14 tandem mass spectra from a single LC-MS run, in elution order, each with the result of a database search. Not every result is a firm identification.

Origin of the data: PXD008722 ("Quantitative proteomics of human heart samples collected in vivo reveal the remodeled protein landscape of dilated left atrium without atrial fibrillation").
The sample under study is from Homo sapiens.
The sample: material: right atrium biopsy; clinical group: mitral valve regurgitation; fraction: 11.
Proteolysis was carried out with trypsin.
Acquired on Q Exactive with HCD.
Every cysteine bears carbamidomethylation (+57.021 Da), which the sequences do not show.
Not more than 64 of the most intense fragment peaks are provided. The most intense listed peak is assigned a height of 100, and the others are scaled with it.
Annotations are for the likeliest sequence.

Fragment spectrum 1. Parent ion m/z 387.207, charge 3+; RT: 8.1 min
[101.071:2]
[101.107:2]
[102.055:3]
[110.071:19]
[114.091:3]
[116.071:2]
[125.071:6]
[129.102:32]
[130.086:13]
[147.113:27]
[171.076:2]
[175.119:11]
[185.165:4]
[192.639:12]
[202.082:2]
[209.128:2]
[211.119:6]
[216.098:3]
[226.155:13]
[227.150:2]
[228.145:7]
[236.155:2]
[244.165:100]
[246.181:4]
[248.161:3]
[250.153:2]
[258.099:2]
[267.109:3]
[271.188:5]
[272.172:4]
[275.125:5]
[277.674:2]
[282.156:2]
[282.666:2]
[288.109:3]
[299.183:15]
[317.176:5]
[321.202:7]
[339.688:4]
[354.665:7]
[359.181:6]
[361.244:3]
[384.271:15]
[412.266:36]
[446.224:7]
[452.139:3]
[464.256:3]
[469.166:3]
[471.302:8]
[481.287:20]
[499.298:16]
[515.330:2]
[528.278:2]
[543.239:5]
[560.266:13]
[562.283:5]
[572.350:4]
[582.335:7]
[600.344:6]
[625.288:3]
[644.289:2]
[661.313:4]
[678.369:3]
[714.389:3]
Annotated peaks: 147.113 y1 +K, 244.165 y2 +P, 446.224 y4 +SD, 560.266 y5 +N, 661.313 y6 +T, 228.145 b2 +AR, 299.183 b3 +A, 412.266 b4 +L, 499.298 b5 +S, 250.153 b5²⁺, 600.344 b6 +T, 714.389 b7 +N, 129.102 y1-H2O, 130.086 y1-NH3, 226.155 y2-H2O, 543.239 y5-NH3, 644.289 y6-NH3, 211.119 b2-NH3, 282.156 b3-NH3, 481.287 b5-H2O, 582.335 b6-H2O, 271.188 a3, 384.271 a4, 471.302 a5, 572.350 a6, 202.082 internal NS, 216.098 internal TN, 101.107 immonium K
Best candidate: ARALSTNSDPK
Confidence in the match: near certain
Competing matches: -
Molecular formula: C47H82N16O18 | Taxon: Homo sapiens

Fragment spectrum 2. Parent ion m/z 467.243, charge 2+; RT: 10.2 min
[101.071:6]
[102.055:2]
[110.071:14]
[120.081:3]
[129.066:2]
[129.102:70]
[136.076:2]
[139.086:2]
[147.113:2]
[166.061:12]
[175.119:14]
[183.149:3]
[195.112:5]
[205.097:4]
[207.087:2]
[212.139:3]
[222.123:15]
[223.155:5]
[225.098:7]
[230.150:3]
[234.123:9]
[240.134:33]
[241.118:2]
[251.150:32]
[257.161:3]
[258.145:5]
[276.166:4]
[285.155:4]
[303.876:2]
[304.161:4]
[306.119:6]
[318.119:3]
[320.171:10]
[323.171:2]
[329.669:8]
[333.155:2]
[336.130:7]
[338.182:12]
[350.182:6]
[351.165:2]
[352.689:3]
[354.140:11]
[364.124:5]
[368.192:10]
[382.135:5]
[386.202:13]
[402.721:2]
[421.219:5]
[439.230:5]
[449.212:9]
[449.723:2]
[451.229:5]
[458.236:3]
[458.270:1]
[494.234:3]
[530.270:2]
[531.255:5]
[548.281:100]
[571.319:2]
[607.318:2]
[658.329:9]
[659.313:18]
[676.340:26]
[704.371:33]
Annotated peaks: 175.119 y1 +R, 304.161 y2 +E, 451.229 y3 +F, 548.281 y4 +P, 676.340 y5 +Q, 402.721 y6²⁺ +K, 258.145 b2 +EK, 386.202 b3 +Q, 530.270 y4-H2O, 531.255 y4-NH3, 658.329 y5-H2O, 659.313 y5-NH3, 329.669 y5-H2O²⁺, 240.134 b2-H2O, 241.118 b2-NH3, 368.192 b3-H2O, 102.055 a1, 230.150 a2, 458.236 prec-H2O²⁺, 257.161 internal KQ, 101.071 immonium Q, 120.081 immonium F
Best candidate: EKQPFER
Confidence in the match: near certain
Competing matches: -
Molecular formula: C41H64N12O13 | Taxon: Homo sapiens

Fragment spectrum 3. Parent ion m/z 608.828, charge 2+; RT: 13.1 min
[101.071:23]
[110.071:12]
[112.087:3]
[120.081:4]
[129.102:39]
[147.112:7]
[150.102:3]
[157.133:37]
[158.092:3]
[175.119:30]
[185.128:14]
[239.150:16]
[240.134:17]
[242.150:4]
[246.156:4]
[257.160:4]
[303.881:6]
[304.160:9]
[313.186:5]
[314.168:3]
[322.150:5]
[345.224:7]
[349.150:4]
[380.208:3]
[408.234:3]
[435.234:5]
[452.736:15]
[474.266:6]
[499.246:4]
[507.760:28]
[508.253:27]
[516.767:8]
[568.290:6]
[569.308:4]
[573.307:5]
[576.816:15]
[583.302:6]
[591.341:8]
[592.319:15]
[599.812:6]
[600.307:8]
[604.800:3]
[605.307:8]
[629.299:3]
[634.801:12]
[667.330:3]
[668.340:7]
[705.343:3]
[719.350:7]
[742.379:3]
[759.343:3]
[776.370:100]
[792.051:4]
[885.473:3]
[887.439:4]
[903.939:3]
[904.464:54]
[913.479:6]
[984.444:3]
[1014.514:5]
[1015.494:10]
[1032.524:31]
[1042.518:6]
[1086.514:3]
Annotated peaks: 175.119 y1 +R, 246.156 y2 +A, 345.224 y3 +V, 474.266 y4 +E, 605.307 y5 +M, 719.350 y6 +N, 776.370 y7 +G, 904.464 y8 +K, 452.736 y8²⁺, 1032.524 y9 +Q, 516.767 y9²⁺, 573.307 y10²⁺ +I, 185.128 b2 +AI, 313.186 b3 +Q, 158.092 y1-NH3, 759.343 y7-NH3, 887.439 y8-NH3, 1014.514 y9-H2O, 1015.494 y9-NH3, 507.760 y9-H2O²⁺, 508.253 y9-NH3²⁺, 157.133 a2, 600.307 prec-NH3²⁺, 242.150 internal IQ, 257.160 internal QK, 101.071 immonium Q, 112.087 immonium R-NH3
Best candidate: AIQKGNMEVAR
Confidence in the match: near certain
Competing matches: -
Molecular formula: C50H89N17O16S | Taxon: Homo sapiens

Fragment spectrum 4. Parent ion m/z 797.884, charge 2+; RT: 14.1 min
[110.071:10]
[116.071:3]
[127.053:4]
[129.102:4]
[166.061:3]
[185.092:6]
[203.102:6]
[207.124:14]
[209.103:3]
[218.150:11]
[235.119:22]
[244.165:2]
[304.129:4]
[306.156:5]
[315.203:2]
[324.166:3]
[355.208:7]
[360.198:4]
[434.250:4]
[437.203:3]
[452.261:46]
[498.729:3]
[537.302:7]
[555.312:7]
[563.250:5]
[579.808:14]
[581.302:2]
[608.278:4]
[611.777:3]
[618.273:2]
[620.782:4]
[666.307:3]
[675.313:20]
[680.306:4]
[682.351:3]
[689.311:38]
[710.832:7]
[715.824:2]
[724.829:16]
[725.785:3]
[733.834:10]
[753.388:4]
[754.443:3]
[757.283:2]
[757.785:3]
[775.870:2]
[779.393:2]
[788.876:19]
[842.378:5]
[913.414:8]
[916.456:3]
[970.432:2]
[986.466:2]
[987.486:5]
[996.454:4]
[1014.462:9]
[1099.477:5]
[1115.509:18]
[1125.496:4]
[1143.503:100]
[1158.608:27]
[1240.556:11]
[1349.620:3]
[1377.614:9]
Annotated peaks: 218.150 y2 +AK, 355.208 y3 +H, 452.261 y4 +P, 581.302 y5 +E, 682.351 y6 +T, 753.388 y7 +A, 916.456 y8 +Y, 987.486 y9 +A, 608.278 b5, 842.378 b7 +AY, 913.414 b8 +A, 1014.462 b9 +T, 1143.503 b10 +E, 1240.556 b11 +P, 620.782 b11²⁺, 1377.614 b12 +H, 689.311 b12²⁺, 724.829 b13²⁺ +A, 129.102 y1-H2O, 434.250 y4-H2O, 996.454 b9-H2O, 498.729 b9-H2O²⁺, 1125.496 b10-H2O, 563.250 b10-H2O²⁺, 611.777 b11-H2O²⁺, 680.306 b12-H2O²⁺, 715.824 b13-H2O²⁺, 986.466 a9, 1115.509 a10, 1349.620 a12, 788.876 prec-H2O²⁺, 207.124 internal PH-CO, 209.103 internal HA, 235.119 internal PH, 306.156 internal PHA, 110.071 immonium H
Best candidate: SSNYRAYATEPHAK
Confidence in the match: near certain
Competing matches: -
Molecular formula: C69H103N21O23 | Taxon: Homo sapiens

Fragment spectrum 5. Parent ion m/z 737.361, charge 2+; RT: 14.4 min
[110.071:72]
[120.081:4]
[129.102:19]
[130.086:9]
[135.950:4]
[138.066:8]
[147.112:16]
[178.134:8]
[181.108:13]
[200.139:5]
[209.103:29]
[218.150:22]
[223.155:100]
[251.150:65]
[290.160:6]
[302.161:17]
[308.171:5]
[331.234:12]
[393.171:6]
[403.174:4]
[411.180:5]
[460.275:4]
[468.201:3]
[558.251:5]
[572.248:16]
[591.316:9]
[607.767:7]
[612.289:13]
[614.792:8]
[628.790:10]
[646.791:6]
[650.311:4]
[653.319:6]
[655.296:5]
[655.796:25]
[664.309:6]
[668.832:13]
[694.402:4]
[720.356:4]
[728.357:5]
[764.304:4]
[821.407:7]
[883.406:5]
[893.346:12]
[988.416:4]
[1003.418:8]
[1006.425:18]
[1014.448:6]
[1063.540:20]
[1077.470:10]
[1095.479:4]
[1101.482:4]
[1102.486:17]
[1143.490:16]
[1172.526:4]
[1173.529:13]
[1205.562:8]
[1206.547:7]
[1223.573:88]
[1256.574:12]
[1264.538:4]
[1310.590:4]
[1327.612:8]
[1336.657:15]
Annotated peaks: 147.112 y1 +K, 218.150 y2 +A, 331.234 y3 +I, 460.275 y4 +E, 591.316 y5 +M, 720.356 y6 +E, 821.407 y7 +T, 1063.540 y10 +GGK, 1223.573 y11 +C, 612.289 y11²⁺, 1336.657 y12 +I, 668.832 y12²⁺, 251.150 b2 +HI, 411.180 b3 +C, 468.201 b4 +G, 653.319 b6 +GK, 883.406 b8 +TE, 1014.448 b9 +M, 1143.490 b10 +E, 572.248 b10²⁺, 1256.574 b11 +I, 628.790 b11²⁺, 1327.612 b12 +A, 664.309 b12²⁺, 129.102 y1-H2O, 130.086 y1-NH3, 200.139 y2-H2O, 1205.562 y11-H2O, 1206.547 y11-NH3, 393.171 b3-H2O, 1310.590 b12-NH3, 655.796 b12-NH3²⁺, 223.155 a2, 728.357 prec-H2O²⁺, 403.174 internal CGGK, 110.071 immonium H
Best candidate: HICGGKTEMEIAK
Confidence in the match: near certain
Competing matches: -
Molecular formula: C61H104N18O20S2 | Taxon: Homo sapiens

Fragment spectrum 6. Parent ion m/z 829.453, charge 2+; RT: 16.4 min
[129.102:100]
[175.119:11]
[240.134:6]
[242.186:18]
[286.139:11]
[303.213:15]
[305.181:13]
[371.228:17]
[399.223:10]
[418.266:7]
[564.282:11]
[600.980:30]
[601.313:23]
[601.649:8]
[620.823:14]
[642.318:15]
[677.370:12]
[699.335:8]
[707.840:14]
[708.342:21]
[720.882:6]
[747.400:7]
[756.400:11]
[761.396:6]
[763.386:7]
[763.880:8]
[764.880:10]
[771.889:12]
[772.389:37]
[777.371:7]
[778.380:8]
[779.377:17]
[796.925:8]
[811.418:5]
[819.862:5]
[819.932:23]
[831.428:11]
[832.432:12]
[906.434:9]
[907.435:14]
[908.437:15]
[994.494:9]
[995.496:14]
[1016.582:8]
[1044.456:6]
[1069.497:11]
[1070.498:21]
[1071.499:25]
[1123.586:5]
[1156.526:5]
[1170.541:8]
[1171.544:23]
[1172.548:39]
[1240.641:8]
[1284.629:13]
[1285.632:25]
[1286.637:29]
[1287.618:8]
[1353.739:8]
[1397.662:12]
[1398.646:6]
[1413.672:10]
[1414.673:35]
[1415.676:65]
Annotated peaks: 305.181 y3 +SAK, 418.266 y4 +I, 1016.582 y9, 642.318 b6, 779.377 b7 +H, 564.282 b10²⁺ +GKY, 1240.641 b11 +I, 620.823 b11²⁺, 677.370 b12²⁺ +I, 720.882 b13²⁺ +S, 756.400 b14²⁺ +A, 129.102 y1-H2O, 747.400 b14-H2O²⁺
Best candidate: EAVRADHGKYIISAK
Confidence in the match: very likely
Competing matches: -
Molecular formula: C73H120N22O22 | Taxon: Homo sapiens

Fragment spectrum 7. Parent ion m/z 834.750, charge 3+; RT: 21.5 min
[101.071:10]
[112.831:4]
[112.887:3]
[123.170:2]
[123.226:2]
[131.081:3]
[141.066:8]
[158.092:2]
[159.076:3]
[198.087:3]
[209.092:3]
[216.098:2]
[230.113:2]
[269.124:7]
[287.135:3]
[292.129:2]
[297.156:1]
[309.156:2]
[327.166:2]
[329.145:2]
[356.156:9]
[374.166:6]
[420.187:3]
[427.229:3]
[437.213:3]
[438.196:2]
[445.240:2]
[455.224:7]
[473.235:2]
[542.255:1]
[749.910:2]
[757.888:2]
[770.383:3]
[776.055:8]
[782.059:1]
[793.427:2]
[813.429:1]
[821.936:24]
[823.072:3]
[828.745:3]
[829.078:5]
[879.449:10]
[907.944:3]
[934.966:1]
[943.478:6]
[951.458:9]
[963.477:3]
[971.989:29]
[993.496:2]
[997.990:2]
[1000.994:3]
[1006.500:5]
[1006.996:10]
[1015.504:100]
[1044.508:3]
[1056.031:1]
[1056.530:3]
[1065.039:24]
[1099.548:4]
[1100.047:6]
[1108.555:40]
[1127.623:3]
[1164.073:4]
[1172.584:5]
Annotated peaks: 1127.623 y10, 749.910 y13²⁺ +SQR, 793.427 y14²⁺ +S, 821.936 y15²⁺ +G, 879.449 y16²⁺ +D, 943.478 y17²⁺ +Q, 971.989 y18²⁺ +G, 1015.504 y19²⁺ +S, 1065.039 y20²⁺ +V, 1108.555 y21²⁺ +S, 1172.584 y22²⁺ +Q, 782.059 y22³⁺, 159.076 b2 +GT, 287.135 b3 +Q, 374.166 b4 +S, 473.235 b5 +V, 813.429 y15-NH3²⁺, 934.966 y17-NH3²⁺, 963.477 y18-NH3²⁺, 1006.500 y19-H2O²⁺, 1006.996 y19-NH3²⁺, 1056.031 y20-H2O²⁺, 1056.530 y20-NH3²⁺, 1099.548 y21-H2O²⁺, 1100.047 y21-NH3²⁺, 1164.073 y22-NH3²⁺, 141.066 b2-H2O, 269.124 b3-H2O, 356.156 b4-H2O, 455.224 b5-H2O, 542.255 b6-H2O, 131.081 a2, 445.240 a5, 828.745 prec-H2O³⁺, 829.078 prec-NH3³⁺, 198.087 internal QS-H2O, 216.098 internal QS, 230.113 internal TQ, 101.071 immonium Q
Best candidate: GTQSVSGQDGSSQRPTPTRIPMSK
Confidence in the match: very likely
Competing matches: -
Molecular formula: C101H172N34O38S | Taxon: Homo sapiens

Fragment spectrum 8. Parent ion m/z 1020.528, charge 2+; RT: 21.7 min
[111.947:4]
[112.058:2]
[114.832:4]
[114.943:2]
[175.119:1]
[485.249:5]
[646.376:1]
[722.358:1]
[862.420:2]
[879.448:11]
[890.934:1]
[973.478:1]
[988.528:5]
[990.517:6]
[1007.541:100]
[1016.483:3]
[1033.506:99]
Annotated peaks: 646.376 y5, 722.358 b6, 890.934 b15²⁺, 988.528 prec-CH4SO²⁺
Best candidate: TVQQHQM(ox)VNQALKEEIK
Confidence in the match: toss-up
Competing matches: -

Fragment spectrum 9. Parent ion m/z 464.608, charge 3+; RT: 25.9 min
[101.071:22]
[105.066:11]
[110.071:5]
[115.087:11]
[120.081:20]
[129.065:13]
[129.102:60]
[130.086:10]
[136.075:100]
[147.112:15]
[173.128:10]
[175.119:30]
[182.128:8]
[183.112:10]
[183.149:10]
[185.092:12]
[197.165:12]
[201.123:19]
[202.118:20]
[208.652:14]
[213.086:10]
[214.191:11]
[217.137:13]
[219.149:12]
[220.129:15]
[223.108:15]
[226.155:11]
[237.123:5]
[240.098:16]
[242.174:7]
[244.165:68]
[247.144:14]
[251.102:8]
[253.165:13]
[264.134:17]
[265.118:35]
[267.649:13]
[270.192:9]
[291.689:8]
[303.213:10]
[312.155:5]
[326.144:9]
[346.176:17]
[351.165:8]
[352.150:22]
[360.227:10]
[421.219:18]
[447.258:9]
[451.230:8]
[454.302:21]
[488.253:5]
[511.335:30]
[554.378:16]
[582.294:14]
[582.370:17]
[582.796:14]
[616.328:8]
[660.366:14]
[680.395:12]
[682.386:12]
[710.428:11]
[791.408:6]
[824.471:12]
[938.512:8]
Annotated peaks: 147.112 y1 +K, 244.165 y2 +P, 454.302 y4 +PL, 682.386 y6 +NN, 270.192 b2 +IR, 511.335 b4 +LQ, 582.370 b5 +A, 291.689 b5²⁺, 710.428 b6 +Q, 824.471 b7 +N, 938.512 b8 +N, 129.102 y1-H2O, 130.086 y1-NH3, 226.155 y2-H2O, 253.165 b2-NH3, 554.378 a5, 326.144 internal NNP, 101.071 immonium Q
Best candidate: IRLQAQNNPLPK
Confidence in the match: near certain
Competing matches: -
Molecular formula: C61H106N20O17 | Taxon: Homo sapiens

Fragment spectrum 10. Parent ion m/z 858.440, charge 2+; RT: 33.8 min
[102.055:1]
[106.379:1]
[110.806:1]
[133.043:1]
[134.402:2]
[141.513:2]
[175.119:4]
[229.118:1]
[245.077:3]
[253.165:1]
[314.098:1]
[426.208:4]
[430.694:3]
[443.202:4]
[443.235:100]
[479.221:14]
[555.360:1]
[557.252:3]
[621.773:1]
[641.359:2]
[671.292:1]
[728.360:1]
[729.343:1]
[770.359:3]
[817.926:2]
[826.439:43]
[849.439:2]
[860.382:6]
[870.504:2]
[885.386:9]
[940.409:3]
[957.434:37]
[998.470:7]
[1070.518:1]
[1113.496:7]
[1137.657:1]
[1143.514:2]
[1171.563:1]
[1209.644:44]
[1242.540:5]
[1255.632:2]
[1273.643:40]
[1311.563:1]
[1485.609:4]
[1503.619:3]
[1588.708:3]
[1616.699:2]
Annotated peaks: 175.119 y1 +R, 443.235 y4 +PGN, 728.360 y7 +GID, 641.359 b5, 1273.643 b11, 426.208 y4-NH3, 253.165 b2-NH3, 1209.644 b11-CH4SO, 1255.632 b11-H2O, 826.439 prec-CH4SO²⁺, 849.439 prec-H2O²⁺, 229.118 internal ID, 102.055 immonium E
Best candidate: IRELESM(ox)IGIDPGNR
Confidence in the match: very likely
Competing matches: -
Molecular formula: C71H122N22O25S | Taxon: Homo sapiens

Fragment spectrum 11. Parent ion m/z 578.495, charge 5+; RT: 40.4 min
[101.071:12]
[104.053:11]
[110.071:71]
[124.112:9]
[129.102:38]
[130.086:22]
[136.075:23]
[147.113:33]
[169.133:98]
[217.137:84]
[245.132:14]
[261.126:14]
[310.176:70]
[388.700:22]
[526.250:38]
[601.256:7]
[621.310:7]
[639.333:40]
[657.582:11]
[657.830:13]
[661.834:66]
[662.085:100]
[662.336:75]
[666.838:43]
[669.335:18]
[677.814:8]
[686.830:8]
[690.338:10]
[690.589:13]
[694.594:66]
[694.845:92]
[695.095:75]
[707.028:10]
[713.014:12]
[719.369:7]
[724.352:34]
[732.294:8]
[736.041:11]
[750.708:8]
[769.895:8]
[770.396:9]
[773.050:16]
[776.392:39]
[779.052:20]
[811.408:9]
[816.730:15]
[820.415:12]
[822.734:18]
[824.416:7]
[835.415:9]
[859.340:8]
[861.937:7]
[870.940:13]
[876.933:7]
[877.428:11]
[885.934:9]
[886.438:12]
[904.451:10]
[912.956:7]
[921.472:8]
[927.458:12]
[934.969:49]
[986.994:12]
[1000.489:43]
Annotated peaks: 147.113 y1 +K, 310.176 y2 +Y, 526.250 y4 +SE, 639.333 y5 +L, 776.392 y6 +H, 388.700 y6²⁺, 904.451 y7 +Q, 245.132 b2 +IM, 662.336 b17³⁺, 750.708 b19³⁺ +QH, 129.102 y1-H2O, 130.086 y1-NH3, 886.438 y7-H2O, 217.137 a2, 101.071 immonium Q, 104.053 immonium M, 110.071 immonium H, 136.075 immonium Y
Best candidate: IMAEREDEELLRPVTTTQHLSEYK
Confidence in the match: very likely
Competing matches: -
Molecular formula: C124H202N34O43S | Taxon: Homo sapiens

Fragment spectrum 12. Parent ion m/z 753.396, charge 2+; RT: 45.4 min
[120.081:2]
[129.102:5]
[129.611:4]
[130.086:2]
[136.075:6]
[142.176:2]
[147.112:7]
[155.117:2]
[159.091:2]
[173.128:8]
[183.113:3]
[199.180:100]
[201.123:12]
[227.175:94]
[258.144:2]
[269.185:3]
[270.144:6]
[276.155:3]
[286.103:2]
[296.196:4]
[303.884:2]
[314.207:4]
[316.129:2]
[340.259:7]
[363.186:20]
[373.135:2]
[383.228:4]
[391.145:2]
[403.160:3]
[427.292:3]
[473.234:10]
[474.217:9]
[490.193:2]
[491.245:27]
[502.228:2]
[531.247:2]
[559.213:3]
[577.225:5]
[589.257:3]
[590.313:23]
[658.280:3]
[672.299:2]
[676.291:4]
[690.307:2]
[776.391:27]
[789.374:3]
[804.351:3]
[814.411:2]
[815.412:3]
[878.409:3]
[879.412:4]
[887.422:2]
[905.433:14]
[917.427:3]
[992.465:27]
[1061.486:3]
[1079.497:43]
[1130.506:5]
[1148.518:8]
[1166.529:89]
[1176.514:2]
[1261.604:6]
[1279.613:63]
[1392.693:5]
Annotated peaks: 147.112 y1 +K, 276.155 y2 +E, 363.186 y3 +S, 491.245 y4 +Q, 590.313 y5 +V, 776.391 y6 +W, 905.433 y7 +E, 992.465 y8 +S, 1079.497 y9 +S, 1166.529 y10 +S, 1279.613 y11 +L, 1392.693 y12 +L, 227.175 b2 +LL, 340.259 b3 +L, 427.292 b4 +S, 129.102 y1-H2O, 130.086 y1-NH3, 258.144 y2-H2O, 473.234 y4-H2O, 474.217 y4-NH3, 887.422 y7-H2O, 1061.486 y9-H2O, 531.247 y9-H2O²⁺, 1148.518 y10-H2O, 1261.604 y11-H2O, 199.180 a2, 173.128 internal LS-CO, 183.113 internal LS-H2O, 201.123 internal LS, 296.196 internal LLS-H2O, 314.207 internal LLS, 316.129 internal EW, 391.145 internal SSSE, 403.160 internal SEW, 490.193 internal SSEW, 502.228 internal SEWV, 159.091 immonium W
Best candidate: LLLSSSEWVQSEK
Confidence in the match: near certain
Competing matches: -
Molecular formula: C67H108N16O23 | Taxon: Homo sapiens

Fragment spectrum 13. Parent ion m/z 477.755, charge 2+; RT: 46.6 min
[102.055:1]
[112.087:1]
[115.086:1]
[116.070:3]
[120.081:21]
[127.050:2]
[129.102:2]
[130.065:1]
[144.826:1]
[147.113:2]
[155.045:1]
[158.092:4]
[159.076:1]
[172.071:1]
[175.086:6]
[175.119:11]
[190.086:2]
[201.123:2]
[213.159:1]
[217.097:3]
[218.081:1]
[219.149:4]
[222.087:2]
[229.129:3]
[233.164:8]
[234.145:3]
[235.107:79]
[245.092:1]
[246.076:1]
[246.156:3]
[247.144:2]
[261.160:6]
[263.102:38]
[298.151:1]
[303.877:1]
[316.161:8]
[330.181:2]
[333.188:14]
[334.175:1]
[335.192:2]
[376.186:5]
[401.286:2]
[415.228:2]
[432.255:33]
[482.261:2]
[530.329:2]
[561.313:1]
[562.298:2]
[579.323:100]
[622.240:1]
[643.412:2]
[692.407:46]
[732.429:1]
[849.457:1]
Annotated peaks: 175.119 y1 +R, 246.156 y2 +A, 333.188 y3 +S, 432.255 y4 +V, 579.323 y5 +F, 692.407 y6 +I, 263.102 b2 +DF, 376.186 b3 +I, 158.092 y1-NH3, 229.129 y2-NH3, 316.161 y3-NH3, 415.228 y4-NH3, 561.313 y5-H2O, 562.298 y5-NH3, 245.092 b2-H2O, 235.107 a2, 159.076 internal SA, 219.149 internal FV-CO, 233.164 internal FI-CO, 247.144 internal FV, 261.160 internal FI, 334.175 internal FVS, 112.087 immonium R-NH3, 120.081 immonium F
Best candidate: DFIFVSAR
Confidence in the match: near certain
Competing matches: -
Molecular formula: C45H67N11O12 | Taxon: Homo sapiens

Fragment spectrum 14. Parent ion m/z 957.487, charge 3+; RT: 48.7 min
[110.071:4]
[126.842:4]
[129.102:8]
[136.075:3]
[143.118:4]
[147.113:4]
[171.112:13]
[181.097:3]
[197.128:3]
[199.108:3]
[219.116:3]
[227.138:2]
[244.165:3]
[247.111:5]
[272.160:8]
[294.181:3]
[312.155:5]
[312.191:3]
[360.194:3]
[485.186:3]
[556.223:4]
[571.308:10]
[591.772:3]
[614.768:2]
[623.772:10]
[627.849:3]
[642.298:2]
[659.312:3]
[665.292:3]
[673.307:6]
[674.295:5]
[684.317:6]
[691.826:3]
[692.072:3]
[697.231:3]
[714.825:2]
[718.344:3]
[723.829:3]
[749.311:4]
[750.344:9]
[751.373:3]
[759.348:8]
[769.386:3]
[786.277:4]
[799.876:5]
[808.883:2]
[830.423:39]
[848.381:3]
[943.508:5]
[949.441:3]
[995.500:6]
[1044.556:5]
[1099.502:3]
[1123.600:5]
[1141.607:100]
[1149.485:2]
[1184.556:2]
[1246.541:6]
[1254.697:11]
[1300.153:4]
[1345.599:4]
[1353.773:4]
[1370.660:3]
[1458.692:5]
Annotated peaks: 147.113 y1 +K, 830.423 y7, 943.508 y8 +I, 1044.556 y9 +T, 1141.607 y10 +P, 571.308 y10²⁺, 1254.697 y11 +L, 627.849 y11²⁺, 1300.153 y23²⁺, 171.112 b2 +VA, 272.160 b3 +T, 769.386 b7, 1184.556 b11, 1370.660 b13 +SV, 759.348 b14²⁺ +M(ox), 808.883 b15²⁺ +V, 129.102 y1-H2O, 1123.600 y10-H2O, 751.373 b7-H2O, 750.344 b14-H2O²⁺, 799.876 b15-H2O²⁺, 143.118 a2, 244.165 a3, 181.097 internal TP-H2O, 197.128 internal PV, 199.108 internal TP, 219.116 internal VM(ox)-CO, 247.111 internal VM(ox), 294.181 internal LPT-H2O, 312.155 internal PVD, 312.191 internal LPT, 360.194 internal M(ox)VL, 485.186 internal PEEE, 556.223 internal PEEEA, 684.317 internal PEEEAK
Best candidate: VATPVDWKDGDSVM(ox)VLPTIPEEEAKK
Confidence in the match: very likely
Competing matches: -
Molecular formula: C127H204N30O43S | Taxon: Homo sapiens